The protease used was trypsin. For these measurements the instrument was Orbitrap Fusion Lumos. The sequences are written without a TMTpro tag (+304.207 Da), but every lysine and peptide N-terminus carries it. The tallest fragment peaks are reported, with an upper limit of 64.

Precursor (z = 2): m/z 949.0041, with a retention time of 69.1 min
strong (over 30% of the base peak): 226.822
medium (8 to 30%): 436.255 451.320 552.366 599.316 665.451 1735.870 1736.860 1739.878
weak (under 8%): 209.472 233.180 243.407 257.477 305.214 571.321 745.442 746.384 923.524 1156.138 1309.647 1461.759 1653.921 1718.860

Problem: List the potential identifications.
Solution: MYFNNEELTK (very high)

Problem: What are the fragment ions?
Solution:
ion	m/z
y1	451.320
y2	552.366
b2	599.316
b1	436.255
y3	665.451
intact tag	305.214
y9	1461.759
b3	746.384
a2	571.321